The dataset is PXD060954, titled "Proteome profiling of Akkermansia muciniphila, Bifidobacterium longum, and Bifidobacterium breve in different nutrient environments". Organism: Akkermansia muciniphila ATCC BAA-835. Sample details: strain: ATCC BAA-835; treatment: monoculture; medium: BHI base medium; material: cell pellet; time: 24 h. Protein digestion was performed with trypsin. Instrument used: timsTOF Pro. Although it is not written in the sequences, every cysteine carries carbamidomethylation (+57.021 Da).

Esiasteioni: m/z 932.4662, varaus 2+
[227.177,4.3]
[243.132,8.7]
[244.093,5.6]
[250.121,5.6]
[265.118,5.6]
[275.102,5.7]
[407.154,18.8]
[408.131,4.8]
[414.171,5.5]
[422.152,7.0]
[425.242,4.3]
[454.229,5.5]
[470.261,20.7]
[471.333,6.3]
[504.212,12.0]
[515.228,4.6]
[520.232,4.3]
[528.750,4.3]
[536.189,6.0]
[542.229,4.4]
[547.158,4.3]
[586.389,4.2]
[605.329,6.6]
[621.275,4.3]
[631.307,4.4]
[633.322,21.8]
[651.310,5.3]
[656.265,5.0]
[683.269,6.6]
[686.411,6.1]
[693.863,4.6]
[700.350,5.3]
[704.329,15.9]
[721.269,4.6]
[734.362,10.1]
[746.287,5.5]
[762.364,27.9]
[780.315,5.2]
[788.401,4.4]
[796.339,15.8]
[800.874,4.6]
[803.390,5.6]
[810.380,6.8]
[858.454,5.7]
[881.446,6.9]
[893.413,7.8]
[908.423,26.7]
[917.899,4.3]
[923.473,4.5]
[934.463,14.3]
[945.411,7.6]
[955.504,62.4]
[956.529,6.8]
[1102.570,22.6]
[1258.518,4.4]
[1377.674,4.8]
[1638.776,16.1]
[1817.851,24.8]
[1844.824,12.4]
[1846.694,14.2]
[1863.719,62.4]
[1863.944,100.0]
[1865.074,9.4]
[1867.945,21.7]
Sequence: LLNEYEFPGDDTPIIK
Certainty: 90%
Modified residues: none
Molecular formula: C86H130N18O28
Calculated monoisotopic mass: 1862.9302 Da
Error: -6.6 ppm
Share of listed intensity explained: 42%
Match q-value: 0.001
Protein: Elongation factor Tu (tuf, B2UQY9)
Location: 157-172
Species: Akkermansia muciniphila
Observed mass: 1862.918 Da
Cleavage: one end was not made by the enzyme
Order taken from the database: N3-E4, G9-D10, D11-K16
Fragment assignments:
| m/z | ion |
|---|---|
| 227.177 | b2 |
| 407.154 | int(NEY) |
| 422.152 | int(EYE) |
| 470.261 | b4 |
| 605.329 | a5 |
| 633.322 | b5 |
| 686.411 | y6 |
| 762.364 | b6 |
| 810.380 | y14-H2O++ |
| 858.454 | y8 |
| 923.473 | parent-H2O++ |
| 955.504 | y9 |
| 1102.570 | y10 |
| 1377.674 | y12-NH3 |
| 1863.944 | parent |